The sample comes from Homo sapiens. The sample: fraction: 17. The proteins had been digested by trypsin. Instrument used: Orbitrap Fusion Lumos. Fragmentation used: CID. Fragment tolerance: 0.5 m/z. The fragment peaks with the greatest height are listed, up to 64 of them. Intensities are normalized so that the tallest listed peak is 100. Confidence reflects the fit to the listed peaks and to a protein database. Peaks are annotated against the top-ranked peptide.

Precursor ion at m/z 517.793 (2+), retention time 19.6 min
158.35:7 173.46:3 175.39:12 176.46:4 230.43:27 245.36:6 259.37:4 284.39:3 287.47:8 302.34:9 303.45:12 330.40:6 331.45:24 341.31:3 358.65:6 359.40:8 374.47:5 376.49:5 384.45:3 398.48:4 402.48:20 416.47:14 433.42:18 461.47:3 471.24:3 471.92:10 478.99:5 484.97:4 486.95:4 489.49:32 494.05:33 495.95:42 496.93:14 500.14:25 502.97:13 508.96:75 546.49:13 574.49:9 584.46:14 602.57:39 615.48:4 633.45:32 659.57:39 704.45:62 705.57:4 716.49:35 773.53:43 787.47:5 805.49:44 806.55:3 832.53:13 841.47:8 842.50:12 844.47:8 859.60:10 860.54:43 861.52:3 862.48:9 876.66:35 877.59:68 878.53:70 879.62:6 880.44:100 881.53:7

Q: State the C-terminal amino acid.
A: R (arginine).

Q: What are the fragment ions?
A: 158.35 -> y1-NH3, 175.39 -> y1, 245.36 -> y2-NH3, 302.34 -> y3-NH3, 303.45 -> a1, 331.45 -> b1, 359.40 -> y4-NH3, 374.47 -> a2, 376.49 -> y4, 384.45 -> b2-H2O, 402.48 -> b2, 433.42 -> y5, 461.47 -> a3, 489.49 -> b3, 508.96 -> precursor-H2O^2+, 546.49 -> y6, 574.49 -> a4, 584.46 -> b4-H2O, 602.57 -> b4, 615.48 -> y7-H2O, 633.45 -> y7, 659.57 -> b5, 704.45 -> y8, 705.57 -> y8 13C, 716.49 -> b6, 773.53 -> b7, 842.50 -> b8-H2O, 860.54 -> b8, 861.52 -> b8 13C

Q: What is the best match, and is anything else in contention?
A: [TMT6plex]-TASLGGGSR (prob. 0.99)

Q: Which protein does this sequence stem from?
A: Collagen alpha-1(XVII) chain (COL17A1, Q9UMD9), residues 43 to 51.

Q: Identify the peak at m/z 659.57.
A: The peak at m/z 659.57 is b5: the first 5 residues (TASLG), charge 1+.